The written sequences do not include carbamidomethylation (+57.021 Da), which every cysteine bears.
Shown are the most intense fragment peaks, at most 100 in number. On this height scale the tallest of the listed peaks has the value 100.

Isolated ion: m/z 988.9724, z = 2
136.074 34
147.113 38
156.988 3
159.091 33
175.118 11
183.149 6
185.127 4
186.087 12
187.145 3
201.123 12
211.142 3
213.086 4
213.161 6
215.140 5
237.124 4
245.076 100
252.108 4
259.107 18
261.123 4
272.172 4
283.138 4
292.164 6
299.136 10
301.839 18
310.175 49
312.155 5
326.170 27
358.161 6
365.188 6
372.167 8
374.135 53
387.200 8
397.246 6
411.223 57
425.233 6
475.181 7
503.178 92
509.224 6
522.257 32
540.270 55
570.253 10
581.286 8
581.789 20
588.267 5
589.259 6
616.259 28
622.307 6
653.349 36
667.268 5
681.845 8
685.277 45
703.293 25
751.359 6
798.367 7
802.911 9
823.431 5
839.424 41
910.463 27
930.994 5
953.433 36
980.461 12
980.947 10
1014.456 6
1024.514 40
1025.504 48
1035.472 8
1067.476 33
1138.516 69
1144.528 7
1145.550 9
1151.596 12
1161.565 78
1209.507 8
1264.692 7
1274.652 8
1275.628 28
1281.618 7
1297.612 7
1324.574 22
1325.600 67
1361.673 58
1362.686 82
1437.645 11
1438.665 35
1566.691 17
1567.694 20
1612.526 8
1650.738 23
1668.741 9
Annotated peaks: int DE (245.076) | b4 (503.178) | y11 isotope (1362.686) | y9 (1161.565) | b10 (1138.516) | y11 (1361.673) | y3 (411.223) | y4 (540.270) | b3 (374.135) | y2 (310.175) | b6-18 (685.277) | y6 (839.424) | y8 (1024.514) | y1 (147.113) | b8 (953.433) | y5 (653.349) | Y immonium (136.074) | b9 (1067.476) | W immonium (159.091) | y4-18 (522.257) | b5 (616.259) | y7 (910.463) | b6 (703.293) | b14-17 (1650.738) | b11 (1324.574) | b2 (259.107) | int NA (186.087) | p-17^2+ (980.461) | int IS (201.123) | y10 (1274.652) | int NAW (372.167) | y9^2+ (581.286) | b7-18 (798.367) | a4 (475.181) | y9-17 (1144.528) | y2-18 (292.164) | int DEI (358.161) | int HNAW (509.224) | a5 (588.267) | int HN (252.108)
Plausible peptides:
- [Glu->pyro-Glu]-EFDEISLHNAWIETYK [medium, 75%]

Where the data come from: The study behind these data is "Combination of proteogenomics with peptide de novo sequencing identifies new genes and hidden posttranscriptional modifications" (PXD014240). Taxonomy: Sordaria macrospora. Recorded for this sample: strain: R19027 (wild type); genotype: wild type; genome: PRJNA391581; material: mycelium; time: 7 days; medium: BMM liquid medium; method: trypsin digestion, pH 8. The protease used was trypsin.